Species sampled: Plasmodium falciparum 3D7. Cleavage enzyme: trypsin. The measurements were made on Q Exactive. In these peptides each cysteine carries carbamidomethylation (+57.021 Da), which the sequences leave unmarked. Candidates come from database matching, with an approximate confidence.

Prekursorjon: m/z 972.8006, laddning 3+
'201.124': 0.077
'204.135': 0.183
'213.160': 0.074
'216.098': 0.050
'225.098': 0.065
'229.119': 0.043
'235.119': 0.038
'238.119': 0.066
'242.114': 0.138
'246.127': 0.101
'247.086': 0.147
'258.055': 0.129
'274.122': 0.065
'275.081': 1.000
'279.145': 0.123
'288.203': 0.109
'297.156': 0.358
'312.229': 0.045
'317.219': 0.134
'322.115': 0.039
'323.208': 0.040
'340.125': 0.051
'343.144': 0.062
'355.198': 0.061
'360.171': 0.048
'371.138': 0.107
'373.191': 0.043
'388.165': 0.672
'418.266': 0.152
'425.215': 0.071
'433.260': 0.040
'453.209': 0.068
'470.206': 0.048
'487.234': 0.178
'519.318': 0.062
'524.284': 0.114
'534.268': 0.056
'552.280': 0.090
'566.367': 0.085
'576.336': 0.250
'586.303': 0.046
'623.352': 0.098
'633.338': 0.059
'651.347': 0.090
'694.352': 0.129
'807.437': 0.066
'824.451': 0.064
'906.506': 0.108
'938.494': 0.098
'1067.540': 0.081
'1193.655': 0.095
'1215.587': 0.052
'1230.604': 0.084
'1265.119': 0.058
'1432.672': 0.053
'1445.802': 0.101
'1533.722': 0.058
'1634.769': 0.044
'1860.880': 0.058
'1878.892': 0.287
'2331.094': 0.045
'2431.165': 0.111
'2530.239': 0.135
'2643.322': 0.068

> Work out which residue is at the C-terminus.
Lysine [K].

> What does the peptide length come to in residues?
Its length is 25 residues.

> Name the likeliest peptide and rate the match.
NCIVVIDSHPFTTW(ox)YENTFGTTLGK (good)

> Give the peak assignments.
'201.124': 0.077 y4-NH3^2
'204.135': 0.183 y2
'213.160': 0.074 int. IV
'216.098': 0.050 int. NT
'225.098': 0.065 int. SH
'229.119': 0.043 int. ID
'235.119': 0.038 int. HP
'238.119': 0.066 n/a
'242.114': 0.138 n/a
'246.127': 0.101 int. CI-CO
'247.086': 0.147 a2
'258.055': 0.129 b2-NH3
'274.122': 0.065 int. CI
'275.081': 1.000 b2
'279.145': 0.123 n/a
'288.203': 0.109 n/a
'297.156': 0.358 n/a
'312.229': 0.045 int. IVV
'317.219': 0.134 y3
'322.115': 0.039 int. DSH-H2O
'323.208': 0.040 n/a
'340.125': 0.051 int. DSH
'343.144': 0.062 n/a
'355.198': 0.061 n/a
'360.171': 0.048 a3
'371.138': 0.107 b3-NH3
'373.191': 0.043 int. CIV
'388.165': 0.672 b3
'418.266': 0.152 y4
'425.215': 0.071 n/a
'433.260': 0.040 n/a
'453.209': 0.068 int. IDSH
'470.206': 0.048 b4-NH3
'487.234': 0.178 b4
'519.318': 0.062 y5
'524.284': 0.114 n/a
'534.268': 0.056 y10^2
'552.280': 0.090 n/a
'566.367': 0.085 n/a
'576.336': 0.250 y6
'586.303': 0.046 b5
'623.352': 0.098 n/a
'633.338': 0.059 n/a
'651.347': 0.090 n/a
'694.352': 0.129 n/a
'807.437': 0.066 n/a
'824.451': 0.064 y8
'906.506': 0.108 n/a
'938.494': 0.098 y9
'1067.540': 0.081 y10
'1193.655': 0.095 n/a
'1215.587': 0.052 y21^2
'1230.604': 0.084 y11
'1265.119': 0.058 y22^2
'1432.672': 0.053 y12
'1445.802': 0.101 n/a
'1533.722': 0.058 y13
'1634.769': 0.044 y14
'1860.880': 0.058 y16-H2O
'1878.892': 0.287 y16
'2331.094': 0.045 y20
'2431.165': 0.111 n/a
'2530.239': 0.135 n/a
'2643.322': 0.068 n/a

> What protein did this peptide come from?
40S ribosomal protein S8 (PF3D7_1408600, Q8IM10), residues 99 to 123.

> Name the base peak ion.
The peak at m/z 275.081 is assigned to b2, which represents the first 2 residues (NC), charge 1+.

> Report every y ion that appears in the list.
y2, y3, y4, y5, y6, y8, y9, y10, y11, y12, y13, y14, y16, y20, y21 and y22.

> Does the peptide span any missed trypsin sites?
Count: 0.